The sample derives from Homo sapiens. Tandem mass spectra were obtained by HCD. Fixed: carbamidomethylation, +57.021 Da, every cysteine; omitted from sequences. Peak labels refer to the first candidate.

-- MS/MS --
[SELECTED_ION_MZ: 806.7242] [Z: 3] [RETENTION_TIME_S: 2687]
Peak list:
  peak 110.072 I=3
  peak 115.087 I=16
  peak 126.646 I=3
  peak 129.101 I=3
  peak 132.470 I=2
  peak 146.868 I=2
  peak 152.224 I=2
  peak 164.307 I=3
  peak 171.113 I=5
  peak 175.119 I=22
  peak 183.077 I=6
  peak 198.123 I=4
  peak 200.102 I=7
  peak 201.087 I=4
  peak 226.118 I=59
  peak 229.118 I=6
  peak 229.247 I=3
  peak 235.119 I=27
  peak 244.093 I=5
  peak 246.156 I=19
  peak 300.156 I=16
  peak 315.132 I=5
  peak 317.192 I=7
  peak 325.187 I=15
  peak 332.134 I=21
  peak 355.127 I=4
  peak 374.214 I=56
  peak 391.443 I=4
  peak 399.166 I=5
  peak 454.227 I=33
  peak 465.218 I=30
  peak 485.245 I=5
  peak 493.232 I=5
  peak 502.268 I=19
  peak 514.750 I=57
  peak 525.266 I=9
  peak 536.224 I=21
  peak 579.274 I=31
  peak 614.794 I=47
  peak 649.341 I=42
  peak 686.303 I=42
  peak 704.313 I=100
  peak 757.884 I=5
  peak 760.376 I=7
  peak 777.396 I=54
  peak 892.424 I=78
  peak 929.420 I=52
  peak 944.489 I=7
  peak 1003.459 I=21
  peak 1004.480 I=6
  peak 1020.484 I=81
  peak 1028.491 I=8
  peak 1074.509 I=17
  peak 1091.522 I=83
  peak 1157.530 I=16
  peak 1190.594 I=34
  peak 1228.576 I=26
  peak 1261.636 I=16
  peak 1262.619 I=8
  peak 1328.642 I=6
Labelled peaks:
175.12  y1
246.16  y2
317.19  y3
374.21  y4
502.27  y5
649.34  y6
777.40  y7
892.42  y8
1020.48  y9
1091.52  y10
1190.59  y11
1261.64  y12
235.12  b2
536.22  b4
704.31  b6
929.42  b8
465.22  b8²⁺
1028.49  b9
514.75  b9²⁺
1157.53  b10
579.27  b10²⁺
1228.58  b11
614.79  b11²⁺
485.25  y5-NH3
760.38  y7-NH3
1003.46  y9-NH3
1074.51  y10-NH3
332.13  b3-H2O
686.30  b6-H2O
171.11  int AV
183.08  int EA-H2O
198.12  int PQ-CO
200.10  int AQ
201.09  int EA
226.12  int PQ
229.12  int VE
244.09  int QD
300.16  int VEA
315.13  int AQD
325.19  int PQV
399.17  int PDW
454.23  int PQVE
525.27  int PQVEA
110.07  imm H
Peptide candidates:
- HPDWPAPQVEAVAQDQFQGAAR, 99%
Bonds covered: 17 of 21
Protein match: Hyaluronidase-1 (HYAL1, Q12794)
Location: 159-180
Stretches of unproven order: H1-P2, D3-W4, P5-A6, P7-Q8